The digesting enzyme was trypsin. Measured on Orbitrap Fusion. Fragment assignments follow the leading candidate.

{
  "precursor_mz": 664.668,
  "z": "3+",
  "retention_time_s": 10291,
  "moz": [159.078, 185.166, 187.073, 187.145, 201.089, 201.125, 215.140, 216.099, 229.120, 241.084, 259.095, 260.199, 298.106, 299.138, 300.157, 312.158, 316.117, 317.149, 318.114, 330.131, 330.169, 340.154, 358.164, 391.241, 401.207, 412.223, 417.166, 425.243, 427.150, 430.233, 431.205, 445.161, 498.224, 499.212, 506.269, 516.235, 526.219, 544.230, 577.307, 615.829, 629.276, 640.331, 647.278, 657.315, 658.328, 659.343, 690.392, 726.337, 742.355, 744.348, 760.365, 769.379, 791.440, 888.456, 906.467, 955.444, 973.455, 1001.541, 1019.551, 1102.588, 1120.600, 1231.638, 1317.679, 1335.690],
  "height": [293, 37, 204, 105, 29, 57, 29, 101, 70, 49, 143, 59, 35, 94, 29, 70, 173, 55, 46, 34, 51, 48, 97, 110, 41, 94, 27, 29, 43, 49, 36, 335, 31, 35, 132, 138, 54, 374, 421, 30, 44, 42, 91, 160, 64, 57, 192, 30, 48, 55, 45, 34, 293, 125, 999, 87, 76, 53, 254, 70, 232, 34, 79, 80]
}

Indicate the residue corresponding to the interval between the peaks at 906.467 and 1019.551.
Spacing 113.084 -> leucine or isoleucine (L/I), residue mass 113.084.

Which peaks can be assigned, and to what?
260.199 (y(2) +IK) | 391.241 (y(3) +M) | 506.269 (y(4) +D) | 577.307 (y(5) +A) | 690.392 (y(6) +I) | 791.440 (y(7) +T) | 906.467 (y(8) +D) | 1019.551 (y(9) +I) | 1120.600 (y(10) +T) | 1335.690 (y(12) +SQ) | 187.073 (b(2) +DA) | 316.117 (b(3) +E) | 445.161 (b(4) +E) | 544.230 (b(5) +V) | 657.315 (b(6) +I) | 744.348 (b(7) +S) | 973.455 (b(9) +QT) | 888.456 (y(8)-H2O) | 1001.541 (y(9)-H2O) | 1102.588 (y(10)-H2O) | 1231.638 (y(11)-NH3) | 615.829 (y(11)-H2O^2) | 1317.679 (y(12)-H2O) | 659.343 (y(12)-H2O^2) | 298.106 (b(3)-H2O) | 427.150 (b(4)-H2O) | 526.219 (b(5)-H2O) | 726.337 (b(7)-H2O) | 955.444 (b(9)-H2O) | 159.078 (a(2)) | 417.166 (a(4)) | 516.235 (a(5)) | 187.145 (int. TI-CO) | 201.089 (int. AE) | 201.125 (int. IS) | 215.140 (int. TI) | 216.099 (int. SQ) | 229.120 (int. EV) | 241.084 (int. EE-H2O) | 259.095 (int. EE) | 299.138 (int. SQT-H2O) | 300.157 (int. IAD) | 312.158 (int. TID-H2O) | 317.149 (int. SQT) | 318.114 (int. ADM) | 330.131 (int. AEE) | 330.169 (int. TID) | 340.154 (int. EEV-H2O) | 358.164 (int. EEV) | 401.207 (int. DTIA) | 430.233 (int. ISQT)

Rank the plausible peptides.
DAEEVISQTIDTIADMIK
Certainty: 0.99

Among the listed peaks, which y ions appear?
y2, y3, y4, y5, y6, y7, y8, y9, y10 and y12.